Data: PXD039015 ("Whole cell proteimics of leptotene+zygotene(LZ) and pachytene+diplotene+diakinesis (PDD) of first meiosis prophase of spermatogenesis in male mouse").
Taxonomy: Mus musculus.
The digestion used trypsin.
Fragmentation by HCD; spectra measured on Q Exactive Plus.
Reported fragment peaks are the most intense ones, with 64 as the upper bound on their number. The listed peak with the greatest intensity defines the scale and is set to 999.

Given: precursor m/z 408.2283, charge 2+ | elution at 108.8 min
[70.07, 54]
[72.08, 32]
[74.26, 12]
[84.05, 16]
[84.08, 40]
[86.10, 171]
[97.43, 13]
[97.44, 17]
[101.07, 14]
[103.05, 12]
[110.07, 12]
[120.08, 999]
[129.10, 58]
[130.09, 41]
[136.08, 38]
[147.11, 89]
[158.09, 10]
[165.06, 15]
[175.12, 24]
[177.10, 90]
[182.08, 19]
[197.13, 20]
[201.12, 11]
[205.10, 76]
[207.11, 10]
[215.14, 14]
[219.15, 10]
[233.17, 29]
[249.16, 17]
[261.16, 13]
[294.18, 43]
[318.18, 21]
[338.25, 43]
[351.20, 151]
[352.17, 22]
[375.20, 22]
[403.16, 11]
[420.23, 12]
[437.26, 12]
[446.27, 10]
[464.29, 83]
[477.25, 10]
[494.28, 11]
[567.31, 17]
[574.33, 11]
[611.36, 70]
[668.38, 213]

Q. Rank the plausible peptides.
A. FGFIGFK, firm

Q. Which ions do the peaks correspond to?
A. [(84.08, "imm. K-NH3"), (86.10, "imm. L/I"), (120.08, "imm. F"), (129.10, "y_1-H2O"), (130.09, "y_1-NH3"), (147.11, "y_1"), (177.10, "a_2"), (205.10, "b_2"), (233.17, "internal FI-CO"), (261.16, "internal FI"), (294.18, "y_2"), (318.18, "internal GFI"), (351.20, "y_3"), (352.17, "b_3"), (375.20, "internal GFIG"), (446.27, "y_4-H2O"), (464.29, "y_4"), (611.36, "y_5"), (668.38, "y_6")]

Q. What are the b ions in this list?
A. b2 and b3.

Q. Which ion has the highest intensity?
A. The ion at m/z 120.08 is imm. F, corresponding to the immonium ion of phenylalanine.